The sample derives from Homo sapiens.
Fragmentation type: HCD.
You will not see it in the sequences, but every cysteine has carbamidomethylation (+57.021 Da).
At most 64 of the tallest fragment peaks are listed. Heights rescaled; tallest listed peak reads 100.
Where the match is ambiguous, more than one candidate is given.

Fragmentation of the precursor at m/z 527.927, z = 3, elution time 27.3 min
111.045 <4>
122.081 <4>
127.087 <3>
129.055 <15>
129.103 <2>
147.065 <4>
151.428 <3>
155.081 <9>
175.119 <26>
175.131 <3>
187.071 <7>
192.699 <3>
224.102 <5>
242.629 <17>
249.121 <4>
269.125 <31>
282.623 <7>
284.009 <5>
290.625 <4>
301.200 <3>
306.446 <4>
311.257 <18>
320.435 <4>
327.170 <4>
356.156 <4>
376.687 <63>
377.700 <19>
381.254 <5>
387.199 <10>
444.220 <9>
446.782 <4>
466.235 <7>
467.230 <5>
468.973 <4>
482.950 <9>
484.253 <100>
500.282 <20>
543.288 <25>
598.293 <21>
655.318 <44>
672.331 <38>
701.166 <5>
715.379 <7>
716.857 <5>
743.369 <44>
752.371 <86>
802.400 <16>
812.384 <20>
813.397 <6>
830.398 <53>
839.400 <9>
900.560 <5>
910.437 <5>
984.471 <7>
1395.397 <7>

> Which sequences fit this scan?
TRADVEASPGNPPDR (prob. 0.99)

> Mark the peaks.
y1 = 175.119, y3 = 387.199, y4 = 484.253, y4++ = 242.629, y5 = 598.293, y6 = 655.318, y7 = 752.371, y7++ = 376.687, y8 = 839.400, y9 = 910.437, b4 = 444.220, b5 = 543.288, b6 = 672.331, b7 = 743.369, b8 = 830.398, b10 = 984.471, y4-H2O = 466.235, y4-NH3 = 467.230, b8-H2O = 812.384, a3 = 301.200, a8 = 802.400, internal PG-CO = 127.087, internal PG = 155.081, internal AD = 187.071, internal PGN = 269.125, internal SPGN = 356.156

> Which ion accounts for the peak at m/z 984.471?
The ion at m/z 984.471 is b10, corresponding to the first 10 residues (TRADVEASPG), charge 1+.